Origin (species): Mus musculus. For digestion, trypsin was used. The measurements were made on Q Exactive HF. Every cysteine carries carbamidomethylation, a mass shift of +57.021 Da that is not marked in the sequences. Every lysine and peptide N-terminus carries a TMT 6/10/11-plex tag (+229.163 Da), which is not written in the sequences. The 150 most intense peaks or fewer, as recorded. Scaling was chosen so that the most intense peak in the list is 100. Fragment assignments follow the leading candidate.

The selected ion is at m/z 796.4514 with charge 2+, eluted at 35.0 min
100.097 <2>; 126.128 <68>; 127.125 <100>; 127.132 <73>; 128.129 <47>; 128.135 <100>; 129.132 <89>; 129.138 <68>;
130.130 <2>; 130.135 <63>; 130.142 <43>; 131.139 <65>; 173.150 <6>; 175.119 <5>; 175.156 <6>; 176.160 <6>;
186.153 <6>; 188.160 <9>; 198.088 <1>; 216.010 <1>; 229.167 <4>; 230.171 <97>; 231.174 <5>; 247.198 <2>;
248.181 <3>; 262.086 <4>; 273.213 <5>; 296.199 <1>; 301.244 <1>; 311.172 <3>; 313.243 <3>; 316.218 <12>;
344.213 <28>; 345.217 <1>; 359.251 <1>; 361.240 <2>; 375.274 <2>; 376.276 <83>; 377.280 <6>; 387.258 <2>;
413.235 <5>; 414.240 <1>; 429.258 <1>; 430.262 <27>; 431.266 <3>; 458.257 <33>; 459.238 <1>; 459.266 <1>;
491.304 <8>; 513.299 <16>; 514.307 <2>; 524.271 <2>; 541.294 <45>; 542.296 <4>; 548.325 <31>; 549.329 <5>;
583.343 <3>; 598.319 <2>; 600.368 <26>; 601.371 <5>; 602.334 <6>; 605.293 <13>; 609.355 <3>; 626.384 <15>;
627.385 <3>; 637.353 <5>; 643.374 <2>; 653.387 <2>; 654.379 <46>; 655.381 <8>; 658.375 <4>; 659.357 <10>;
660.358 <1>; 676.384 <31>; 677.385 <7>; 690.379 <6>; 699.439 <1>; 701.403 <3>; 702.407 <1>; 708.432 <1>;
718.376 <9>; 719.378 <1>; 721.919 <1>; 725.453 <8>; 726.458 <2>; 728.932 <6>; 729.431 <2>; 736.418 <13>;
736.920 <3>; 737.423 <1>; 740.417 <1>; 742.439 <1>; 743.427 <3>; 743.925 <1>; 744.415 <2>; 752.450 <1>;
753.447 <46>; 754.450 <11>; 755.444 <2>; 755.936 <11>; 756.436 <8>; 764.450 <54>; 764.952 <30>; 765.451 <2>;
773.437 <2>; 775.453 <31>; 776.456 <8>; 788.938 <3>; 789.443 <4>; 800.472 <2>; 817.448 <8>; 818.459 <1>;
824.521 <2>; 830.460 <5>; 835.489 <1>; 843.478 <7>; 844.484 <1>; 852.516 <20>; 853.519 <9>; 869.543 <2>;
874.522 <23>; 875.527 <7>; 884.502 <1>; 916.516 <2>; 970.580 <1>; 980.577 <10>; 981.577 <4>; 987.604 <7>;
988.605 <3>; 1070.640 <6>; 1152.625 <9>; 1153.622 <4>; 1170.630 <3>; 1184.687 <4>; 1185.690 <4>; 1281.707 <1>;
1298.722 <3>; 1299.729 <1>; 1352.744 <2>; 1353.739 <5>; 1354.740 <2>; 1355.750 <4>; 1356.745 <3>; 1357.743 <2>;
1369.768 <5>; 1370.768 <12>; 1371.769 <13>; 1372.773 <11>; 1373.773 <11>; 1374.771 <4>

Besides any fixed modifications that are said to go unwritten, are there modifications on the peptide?
Yes. Present: oxidation on M3.

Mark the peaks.
- reporter ion, 126.128
- reporter ion, 127.125
- reporter ion, 127.132
- reporter ion, 128.129
- reporter ion, 128.135
- reporter ion, 129.132
- reporter ion, 129.138
- reporter ion, 130.130
- reporter ion, 130.135
- reporter ion, 130.142
- reporter ion, 131.139
- whole tag, 230.171
- whole tag isotope, 231.174
- a1, 316.218
- b1, 344.213
- b1 isotope, 345.217
- y1-NH3, 359.251
- y1, 376.276
- y1 isotope, 377.280
- a2, 430.262
- a2 isotope, 431.266
- b2, 458.257
- int M[Oxidation]IVV, 459.266
- y2, 491.304
- b3-CH4SO, 541.294
- b3-CH4SO isotope, 542.296
- y3, 548.325
- y3 isotope, 549.329
- b3, 605.293
- b4-CH4SO, 654.379
- b4-CH4SO isotope, 655.381
- y4-H2O, 658.375
- y4-NH3, 659.357
- y4-NH3 isotope, 660.358
- y4, 676.384
- y4 isotope, 677.385
- a4, 690.379
- b4, 718.376
- b4 isotope, 719.378
- b5-CH4SO, 753.447
- b5-CH4SO isotope, 754.450
- p-CH4SO²⁺, 764.450
- p-CH4SO²⁺ isotope, 764.952
- p-CH4SO²⁺ 2nd isotope, 765.451
- y5, 775.453
- y5 isotope, 776.456
- b5, 817.448
- b6-CH4SO, 852.516
- b6-CH4SO isotope, 853.519
- y6, 874.522
- y6 isotope, 875.527
- b6, 916.516
- y7-NH3, 970.580
- b7-CH4SO, 980.577
- b7-CH4SO isotope, 981.577
- y7, 987.604
- y7 isotope, 988.605
- y8-CH4SO, 1070.640
- b9-CH4SO, 1152.625
- b9-CH4SO isotope, 1153.622
- y9-CH4SO, 1184.687
- y9-CH4SO isotope, 1185.690

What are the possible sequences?
NNM[Oxidation]IVVQGDK
Reliability: almost certain

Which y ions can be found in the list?
y1, y2, y3, y4, y5, y6 and y7.

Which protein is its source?
Titin (Ttn, A2ASS6), residues 14736 to 14745.